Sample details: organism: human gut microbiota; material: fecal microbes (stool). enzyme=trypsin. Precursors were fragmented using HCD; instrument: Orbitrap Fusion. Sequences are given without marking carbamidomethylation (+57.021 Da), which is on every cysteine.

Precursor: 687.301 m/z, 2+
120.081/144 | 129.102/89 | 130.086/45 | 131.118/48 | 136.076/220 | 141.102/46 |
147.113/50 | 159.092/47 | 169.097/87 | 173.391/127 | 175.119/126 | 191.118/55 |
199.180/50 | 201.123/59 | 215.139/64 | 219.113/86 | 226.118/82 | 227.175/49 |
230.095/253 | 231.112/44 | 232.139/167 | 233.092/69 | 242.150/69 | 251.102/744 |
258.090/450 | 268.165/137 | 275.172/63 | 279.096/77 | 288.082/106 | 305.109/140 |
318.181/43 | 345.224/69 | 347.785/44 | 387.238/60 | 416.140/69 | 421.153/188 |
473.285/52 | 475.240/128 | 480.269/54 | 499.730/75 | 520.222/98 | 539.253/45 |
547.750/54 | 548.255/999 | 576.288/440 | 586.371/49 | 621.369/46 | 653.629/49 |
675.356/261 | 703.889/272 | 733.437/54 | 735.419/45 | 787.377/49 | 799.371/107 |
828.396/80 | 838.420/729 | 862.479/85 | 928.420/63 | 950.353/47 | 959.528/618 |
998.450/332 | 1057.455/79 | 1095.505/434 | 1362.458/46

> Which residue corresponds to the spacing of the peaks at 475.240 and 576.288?
The gap comes to 101.048. The residue that fits is threonine (T), residue mass 101.048.

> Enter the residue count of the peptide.
11 residues long.

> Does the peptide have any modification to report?
No.

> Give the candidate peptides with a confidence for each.
1) DYPCYVTGWGR (confident, 99%)

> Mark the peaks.
136.076 → imm. Y
159.092 → imm. W
175.119 → y1
201.123 → VT internal
230.095 → PC-CO internal
232.139 → y2
251.102 → a2
258.090 → PC internal
279.096 → b2
421.153 → YPC internal
475.240 → y4
499.730 → y8(2+)
520.222 → PCYV internal
539.253 → y9-H2O(2+)
548.255 → y9(2+)
576.288 → y5
675.356 → y6
838.420 → y7
998.450 → y8
1095.505 → y9

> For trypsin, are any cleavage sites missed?
Zero.

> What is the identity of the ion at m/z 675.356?
The peak at m/z 675.356 is assigned to y6, which represents the last 6 residues (VTGWGR), charge 1+.

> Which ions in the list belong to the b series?
b2.